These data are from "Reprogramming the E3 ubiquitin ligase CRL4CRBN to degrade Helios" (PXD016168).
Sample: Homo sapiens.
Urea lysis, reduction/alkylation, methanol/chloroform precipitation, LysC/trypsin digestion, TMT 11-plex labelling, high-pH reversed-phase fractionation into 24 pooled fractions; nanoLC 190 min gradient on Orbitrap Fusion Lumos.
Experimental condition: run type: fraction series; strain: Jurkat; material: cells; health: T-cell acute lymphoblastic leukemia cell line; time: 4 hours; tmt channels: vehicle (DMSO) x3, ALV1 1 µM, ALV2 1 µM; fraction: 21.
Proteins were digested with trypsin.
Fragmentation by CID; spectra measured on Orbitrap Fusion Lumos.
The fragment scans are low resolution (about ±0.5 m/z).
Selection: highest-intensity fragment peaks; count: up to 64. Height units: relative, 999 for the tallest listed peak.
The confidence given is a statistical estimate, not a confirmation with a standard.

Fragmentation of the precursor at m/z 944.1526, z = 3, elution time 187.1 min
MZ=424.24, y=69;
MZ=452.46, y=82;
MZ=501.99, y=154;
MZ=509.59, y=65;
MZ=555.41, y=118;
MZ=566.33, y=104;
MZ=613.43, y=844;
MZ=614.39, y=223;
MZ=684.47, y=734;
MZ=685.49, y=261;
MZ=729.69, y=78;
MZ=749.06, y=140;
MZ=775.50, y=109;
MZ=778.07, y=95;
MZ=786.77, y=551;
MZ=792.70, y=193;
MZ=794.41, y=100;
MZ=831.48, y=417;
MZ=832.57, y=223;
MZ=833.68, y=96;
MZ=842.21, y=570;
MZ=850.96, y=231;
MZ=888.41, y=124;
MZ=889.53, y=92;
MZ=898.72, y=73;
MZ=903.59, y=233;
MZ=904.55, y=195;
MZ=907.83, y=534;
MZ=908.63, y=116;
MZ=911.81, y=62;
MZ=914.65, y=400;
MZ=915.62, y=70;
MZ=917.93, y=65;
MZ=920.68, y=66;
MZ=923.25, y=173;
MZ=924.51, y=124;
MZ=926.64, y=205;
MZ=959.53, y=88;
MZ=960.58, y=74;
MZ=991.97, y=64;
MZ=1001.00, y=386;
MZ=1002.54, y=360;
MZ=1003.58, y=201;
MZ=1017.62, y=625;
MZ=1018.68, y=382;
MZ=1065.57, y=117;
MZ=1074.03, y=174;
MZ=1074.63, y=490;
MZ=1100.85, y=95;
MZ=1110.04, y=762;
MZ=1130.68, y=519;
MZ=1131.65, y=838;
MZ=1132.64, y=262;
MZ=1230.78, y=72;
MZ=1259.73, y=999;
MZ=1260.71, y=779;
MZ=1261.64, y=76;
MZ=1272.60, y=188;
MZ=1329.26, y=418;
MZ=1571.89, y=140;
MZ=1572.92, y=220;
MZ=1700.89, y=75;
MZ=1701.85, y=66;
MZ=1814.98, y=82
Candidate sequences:
- [+229.1629]-WSGSQQVEQPTGSVLWM[+15.9949]APEVIR, probability 0.90
Calculated monoisotopic mass: 2829.4323 Da
Precursor mass error: +1.3 ppm
Share of listed intensity explained: 71%
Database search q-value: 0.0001
Organism: Homo sapiens
Observed mass: 2829.436 Da
Stretches of unproven order: W1-Q5, P10-V14, P19-V21, I22-R23
Annotation:
MZ=424.24, y=69, assignment=none;
MZ=452.46, y=82, assignment=b6²⁺;
MZ=501.99, y=154, assignment=b7²⁺;
MZ=509.59, y=65, assignment=y8²⁺;
MZ=555.41, y=118, assignment=none;
MZ=566.33, y=104, assignment=none;
MZ=613.43, y=844, assignment=y5;
MZ=614.39, y=223, assignment=y5 iso1;
MZ=684.47, y=734, assignment=y6;
MZ=685.49, y=261, assignment=y6 iso1;
MZ=729.69, y=78, assignment=none;
MZ=749.06, y=140, assignment=b12-H2O²⁺;
MZ=775.50, y=109, assignment=b5;
MZ=778.07, y=95, assignment=none;
MZ=786.77, y=551, assignment=y14²⁺;
MZ=792.70, y=193, assignment=b13-H2O²⁺;
MZ=794.41, y=100, assignment=none;
MZ=831.48, y=417, assignment=y7;
MZ=832.57, y=223, assignment=y7 iso1;
MZ=833.68, y=96, assignment=none;
MZ=842.21, y=570, assignment=none;
MZ=850.96, y=231, assignment=none;
MZ=888.41, y=124, assignment=none;
MZ=889.53, y=92, assignment=none;
MZ=898.72, y=73, assignment=b15-H2O²⁺;
MZ=903.59, y=233, assignment=b6;
MZ=904.55, y=195, assignment=none;
MZ=907.83, y=534, assignment=b15²⁺;
MZ=908.63, y=116, assignment=none;
MZ=911.81, y=62, assignment=none;
MZ=914.65, y=400, assignment=none;
MZ=915.62, y=70, assignment=none;
MZ=917.93, y=65, assignment=none;
MZ=920.68, y=66, assignment=none;
MZ=923.25, y=173, assignment=none;
MZ=924.51, y=124, assignment=none;
MZ=926.64, y=205, assignment=none;
MZ=959.53, y=88, assignment=none;
MZ=960.58, y=74, assignment=none;
MZ=991.97, y=64, assignment=none;
MZ=1001.00, y=386, assignment=b16²⁺;
MZ=1002.54, y=360, assignment=b7;
MZ=1003.58, y=201, assignment=b7 iso1;
MZ=1017.62, y=625, assignment=y8;
MZ=1018.68, y=382, assignment=y8 iso1;
MZ=1065.57, y=117, assignment=none;
MZ=1074.03, y=174, assignment=b17²⁺;
MZ=1074.63, y=490, assignment=none;
MZ=1100.85, y=95, assignment=b18-H2O²⁺;
MZ=1110.04, y=762, assignment=b18²⁺;
MZ=1130.68, y=519, assignment=y9;
MZ=1131.65, y=838, assignment=b8;
MZ=1132.64, y=262, assignment=b8 iso1;
MZ=1230.78, y=72, assignment=none;
MZ=1259.73, y=999, assignment=b9;
MZ=1260.71, y=779, assignment=b9 iso1;
MZ=1261.64, y=76, assignment=none;
MZ=1272.60, y=188, assignment=b21²⁺;
MZ=1329.26, y=418, assignment=none;
MZ=1571.89, y=140, assignment=y14;
MZ=1572.92, y=220, assignment=none;
MZ=1700.89, y=75, assignment=b14;
MZ=1701.85, y=66, assignment=b14 iso1;
MZ=1814.98, y=82, assignment=none